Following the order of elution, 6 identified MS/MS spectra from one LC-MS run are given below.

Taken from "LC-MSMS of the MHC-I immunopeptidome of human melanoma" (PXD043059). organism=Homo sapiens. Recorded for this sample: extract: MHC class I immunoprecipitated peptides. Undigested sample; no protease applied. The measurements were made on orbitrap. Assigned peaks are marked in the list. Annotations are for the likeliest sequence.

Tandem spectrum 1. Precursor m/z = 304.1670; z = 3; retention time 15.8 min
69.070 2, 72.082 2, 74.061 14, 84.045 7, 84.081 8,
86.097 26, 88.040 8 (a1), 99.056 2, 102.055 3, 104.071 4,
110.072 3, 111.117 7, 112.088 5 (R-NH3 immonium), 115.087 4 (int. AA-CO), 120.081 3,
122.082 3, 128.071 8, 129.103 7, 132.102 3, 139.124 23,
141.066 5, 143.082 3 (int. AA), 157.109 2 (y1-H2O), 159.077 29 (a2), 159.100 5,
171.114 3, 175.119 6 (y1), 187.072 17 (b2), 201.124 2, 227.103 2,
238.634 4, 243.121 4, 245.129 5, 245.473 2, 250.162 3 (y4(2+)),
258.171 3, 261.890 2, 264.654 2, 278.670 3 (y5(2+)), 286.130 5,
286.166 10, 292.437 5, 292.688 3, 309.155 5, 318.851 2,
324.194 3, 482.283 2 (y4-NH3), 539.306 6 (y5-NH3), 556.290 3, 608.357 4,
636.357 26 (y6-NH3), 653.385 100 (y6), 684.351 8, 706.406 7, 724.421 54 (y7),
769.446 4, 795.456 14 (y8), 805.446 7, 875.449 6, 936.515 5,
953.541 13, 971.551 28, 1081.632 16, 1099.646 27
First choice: DAAPGPRAR
Certainty: 0.99
Alternative assignments: none close
Precursor error: +1.2 ppm
Explained intensity: 46%
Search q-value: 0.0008

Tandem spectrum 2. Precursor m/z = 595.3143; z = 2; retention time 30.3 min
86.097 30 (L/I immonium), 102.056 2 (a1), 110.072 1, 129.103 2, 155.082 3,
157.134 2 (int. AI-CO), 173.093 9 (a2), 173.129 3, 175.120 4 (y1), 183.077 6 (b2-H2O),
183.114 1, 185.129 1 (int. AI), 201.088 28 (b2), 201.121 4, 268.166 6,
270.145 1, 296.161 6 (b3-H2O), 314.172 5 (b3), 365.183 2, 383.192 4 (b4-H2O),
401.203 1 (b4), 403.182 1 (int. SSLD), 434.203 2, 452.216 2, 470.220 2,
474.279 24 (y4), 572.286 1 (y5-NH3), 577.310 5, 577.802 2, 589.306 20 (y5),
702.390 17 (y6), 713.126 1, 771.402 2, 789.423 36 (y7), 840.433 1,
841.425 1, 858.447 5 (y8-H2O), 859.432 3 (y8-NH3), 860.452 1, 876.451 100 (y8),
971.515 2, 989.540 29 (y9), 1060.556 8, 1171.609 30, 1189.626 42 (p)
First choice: EAISSLDGKNR
Certainty: 0.99
Alternative assignments: none close
Precursor error: +3.5 ppm
Explained intensity: 82%
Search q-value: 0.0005

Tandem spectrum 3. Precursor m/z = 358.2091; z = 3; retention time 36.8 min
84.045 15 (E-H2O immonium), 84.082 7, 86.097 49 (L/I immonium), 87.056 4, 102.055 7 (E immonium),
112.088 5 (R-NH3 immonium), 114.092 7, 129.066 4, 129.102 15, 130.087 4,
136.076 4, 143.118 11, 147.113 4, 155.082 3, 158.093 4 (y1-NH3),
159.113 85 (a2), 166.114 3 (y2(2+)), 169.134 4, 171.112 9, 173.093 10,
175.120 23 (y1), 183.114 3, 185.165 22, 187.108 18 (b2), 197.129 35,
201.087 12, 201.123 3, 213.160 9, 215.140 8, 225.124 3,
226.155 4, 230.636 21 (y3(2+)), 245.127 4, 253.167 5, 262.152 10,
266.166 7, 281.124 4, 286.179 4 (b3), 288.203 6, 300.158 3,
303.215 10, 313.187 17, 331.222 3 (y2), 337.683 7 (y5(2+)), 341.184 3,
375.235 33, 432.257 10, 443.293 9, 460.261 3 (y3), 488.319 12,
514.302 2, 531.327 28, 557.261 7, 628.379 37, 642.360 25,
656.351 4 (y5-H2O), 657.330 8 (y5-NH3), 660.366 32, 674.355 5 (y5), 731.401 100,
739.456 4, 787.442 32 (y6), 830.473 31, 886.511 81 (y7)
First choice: SVVIVDERR
Certainty: 0.99
Alternative assignments: none close
Precursor error: +1.7 ppm
Explained intensity: 39%
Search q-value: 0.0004

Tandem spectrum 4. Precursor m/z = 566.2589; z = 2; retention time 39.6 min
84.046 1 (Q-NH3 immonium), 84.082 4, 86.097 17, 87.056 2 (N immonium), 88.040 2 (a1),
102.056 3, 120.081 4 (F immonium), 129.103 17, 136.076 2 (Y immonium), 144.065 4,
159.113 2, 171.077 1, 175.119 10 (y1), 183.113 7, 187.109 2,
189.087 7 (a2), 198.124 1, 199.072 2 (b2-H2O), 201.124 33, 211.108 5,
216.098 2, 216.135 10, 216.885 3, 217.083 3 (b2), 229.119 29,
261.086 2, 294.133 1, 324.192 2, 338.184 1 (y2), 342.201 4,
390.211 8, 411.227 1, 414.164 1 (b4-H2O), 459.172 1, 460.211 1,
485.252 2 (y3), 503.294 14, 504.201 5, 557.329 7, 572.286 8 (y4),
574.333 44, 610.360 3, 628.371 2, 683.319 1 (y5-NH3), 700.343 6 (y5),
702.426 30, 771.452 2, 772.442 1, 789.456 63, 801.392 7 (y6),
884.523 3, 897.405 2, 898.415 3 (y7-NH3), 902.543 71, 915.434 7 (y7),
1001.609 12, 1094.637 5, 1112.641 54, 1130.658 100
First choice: DTNTQSFYR
Certainty: 0.90
Alternative assignments: none close
Precursor error: +3.5 ppm
Explained intensity: 11%
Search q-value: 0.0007
Looks chimeric with: EVLSKALSQR/2 at m/z 565.83, with 229.119 -> b2, 342.201 -> b3, 390.211 -> y3, 503.294 -> y4, 557.329 -> b5, 574.333 -> y5, 628.371 -> b6, 702.426 -> y6, 789.456 -> y7, 902.543 -> y8, 1001.609 -> y9

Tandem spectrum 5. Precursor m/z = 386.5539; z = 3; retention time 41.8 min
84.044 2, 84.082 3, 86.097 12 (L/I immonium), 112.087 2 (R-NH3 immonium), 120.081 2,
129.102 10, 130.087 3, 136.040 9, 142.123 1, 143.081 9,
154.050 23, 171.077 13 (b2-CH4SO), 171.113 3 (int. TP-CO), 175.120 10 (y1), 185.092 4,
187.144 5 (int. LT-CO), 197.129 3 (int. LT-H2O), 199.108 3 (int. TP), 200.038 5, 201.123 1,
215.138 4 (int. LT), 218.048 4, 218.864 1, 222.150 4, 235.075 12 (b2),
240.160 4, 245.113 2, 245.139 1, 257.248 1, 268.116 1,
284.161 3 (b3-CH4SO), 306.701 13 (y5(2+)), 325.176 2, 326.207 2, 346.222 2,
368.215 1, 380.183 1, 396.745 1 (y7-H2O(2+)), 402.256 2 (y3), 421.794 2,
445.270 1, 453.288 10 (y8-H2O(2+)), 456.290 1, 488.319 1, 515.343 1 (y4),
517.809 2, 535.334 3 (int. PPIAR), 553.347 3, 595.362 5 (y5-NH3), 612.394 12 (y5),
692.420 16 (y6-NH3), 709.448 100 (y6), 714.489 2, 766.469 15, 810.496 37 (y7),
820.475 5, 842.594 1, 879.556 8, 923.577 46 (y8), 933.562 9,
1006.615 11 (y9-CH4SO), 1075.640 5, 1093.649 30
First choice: SM(ox)LTPPIARR
Certainty: 0.99
Alternative assignments: none close
Precursor error: +1.0 ppm
Explained intensity: 64%
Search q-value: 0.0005

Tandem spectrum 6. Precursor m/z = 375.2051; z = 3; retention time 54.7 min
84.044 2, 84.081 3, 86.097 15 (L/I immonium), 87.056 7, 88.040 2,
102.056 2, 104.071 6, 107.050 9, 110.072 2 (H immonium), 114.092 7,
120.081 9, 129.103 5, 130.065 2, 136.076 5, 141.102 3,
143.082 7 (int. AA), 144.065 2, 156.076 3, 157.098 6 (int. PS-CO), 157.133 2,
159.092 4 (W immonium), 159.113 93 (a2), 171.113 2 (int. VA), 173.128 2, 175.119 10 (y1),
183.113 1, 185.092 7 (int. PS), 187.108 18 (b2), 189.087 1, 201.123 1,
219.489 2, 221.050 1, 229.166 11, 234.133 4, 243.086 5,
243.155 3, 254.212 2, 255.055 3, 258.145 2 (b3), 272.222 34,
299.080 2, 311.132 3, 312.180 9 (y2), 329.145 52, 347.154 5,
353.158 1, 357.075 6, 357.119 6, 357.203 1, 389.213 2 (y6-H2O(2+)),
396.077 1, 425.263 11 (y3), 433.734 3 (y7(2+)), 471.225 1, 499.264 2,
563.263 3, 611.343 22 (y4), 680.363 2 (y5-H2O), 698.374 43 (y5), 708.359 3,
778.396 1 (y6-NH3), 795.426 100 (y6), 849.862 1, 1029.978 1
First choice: SVAAPSWLHR
Certainty: 0.99
Alternative assignments: none close
Precursor error: +0.0 ppm
Explained intensity: 61%
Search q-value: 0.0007